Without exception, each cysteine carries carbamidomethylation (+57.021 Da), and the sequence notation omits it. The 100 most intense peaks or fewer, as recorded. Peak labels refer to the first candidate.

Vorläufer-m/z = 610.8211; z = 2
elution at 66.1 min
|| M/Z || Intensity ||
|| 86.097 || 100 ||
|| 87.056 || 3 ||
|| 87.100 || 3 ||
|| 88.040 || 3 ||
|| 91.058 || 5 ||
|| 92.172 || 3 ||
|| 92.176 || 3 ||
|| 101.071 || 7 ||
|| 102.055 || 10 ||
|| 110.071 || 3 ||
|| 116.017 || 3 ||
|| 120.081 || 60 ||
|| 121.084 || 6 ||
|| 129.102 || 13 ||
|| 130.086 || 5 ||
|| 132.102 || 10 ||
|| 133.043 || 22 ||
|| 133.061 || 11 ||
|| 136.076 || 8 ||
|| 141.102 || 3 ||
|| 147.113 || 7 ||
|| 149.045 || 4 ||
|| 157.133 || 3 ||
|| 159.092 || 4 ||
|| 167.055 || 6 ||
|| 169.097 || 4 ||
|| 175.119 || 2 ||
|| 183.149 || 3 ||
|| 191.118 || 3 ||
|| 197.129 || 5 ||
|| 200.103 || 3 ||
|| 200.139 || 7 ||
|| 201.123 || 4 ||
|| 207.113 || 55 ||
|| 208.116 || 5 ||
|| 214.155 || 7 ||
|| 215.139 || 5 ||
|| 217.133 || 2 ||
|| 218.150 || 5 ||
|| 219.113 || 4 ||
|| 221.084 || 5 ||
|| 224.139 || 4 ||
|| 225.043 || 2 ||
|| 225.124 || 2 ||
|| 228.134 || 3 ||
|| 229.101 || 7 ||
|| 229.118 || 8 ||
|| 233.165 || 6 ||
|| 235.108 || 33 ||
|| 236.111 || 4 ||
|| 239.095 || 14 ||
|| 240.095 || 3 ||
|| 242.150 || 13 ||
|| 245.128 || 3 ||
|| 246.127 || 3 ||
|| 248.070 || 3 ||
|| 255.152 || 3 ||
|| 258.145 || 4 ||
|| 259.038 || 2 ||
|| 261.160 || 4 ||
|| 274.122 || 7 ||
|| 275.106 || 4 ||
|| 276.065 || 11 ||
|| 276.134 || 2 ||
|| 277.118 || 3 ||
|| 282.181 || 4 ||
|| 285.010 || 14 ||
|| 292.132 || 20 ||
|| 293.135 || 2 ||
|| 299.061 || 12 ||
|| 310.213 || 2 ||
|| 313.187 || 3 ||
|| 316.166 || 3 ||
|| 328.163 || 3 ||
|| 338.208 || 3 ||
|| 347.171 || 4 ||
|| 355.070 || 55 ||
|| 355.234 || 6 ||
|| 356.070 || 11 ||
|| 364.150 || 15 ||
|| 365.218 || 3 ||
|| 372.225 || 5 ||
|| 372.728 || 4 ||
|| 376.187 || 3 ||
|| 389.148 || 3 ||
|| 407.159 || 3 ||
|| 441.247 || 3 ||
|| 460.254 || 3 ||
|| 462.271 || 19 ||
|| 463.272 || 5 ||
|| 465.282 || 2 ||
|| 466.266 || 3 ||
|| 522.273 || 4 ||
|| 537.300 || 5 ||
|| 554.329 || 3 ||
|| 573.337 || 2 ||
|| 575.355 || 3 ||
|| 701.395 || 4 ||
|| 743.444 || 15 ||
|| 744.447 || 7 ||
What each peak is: 132.102 y1, 292.132 y2, 407.159 y3, 242.150 b2, 355.234 b3, 554.329 b5, 701.395 b6, 274.122 y2-H2O, 389.148 y3-H2O, 224.139 b2-H2O, 225.124 b2-NH3, 338.208 b3-NH3, 465.282 b4-H2O, 466.266 b4-NH3, 537.300 b5-NH3, 101.071 a1, 214.155 a2, 313.187 internal IQA, 347.171 internal QAF, 376.187 internal FLD, 460.254 internal IQAF, 86.097 imm L/I, 88.040 imm D, 120.081 imm F, 133.043 imm C(cam), 87.100 imm L/I iso1, 121.084 imm F iso1, 293.135 y2 iso1
Call: QLIQAFLDCI
Confidence in the match: 99%
PTMs: only the fixed ones | Chemical formula: C55H89N13O16S | Calculated mass: 1219.6271 Da | Backbone bonds with an ion: 7 of 9 | Protein: Histone deacetylase domain-containing protein (VSAL_II0998, B6ESQ7) | Protein positions: 291-300 | Residues whose order the peaks leave open: Q1-L2, Q4-A5
Probable second peptide in the scan: SFELPALPFAK (2+, m/z 610.34): 147.113 y1, 218.150 y2, 235.108 b2, 364.150 b3, 365.218 y3, 462.271 y4, 575.355 y5, 743.444 y7

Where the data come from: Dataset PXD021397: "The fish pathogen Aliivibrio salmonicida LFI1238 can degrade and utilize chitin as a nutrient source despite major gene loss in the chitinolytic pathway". The sample was prepared from Aliivibrio salmonicida LFI1238. The sample: strain: LFI1238; medium: minimal medium with 1% beta-chitin as sole carbon source; time: mid-exponential phase. Enzyme used for proteolysis: trypsin. Acquisition: HCD on Q Exactive.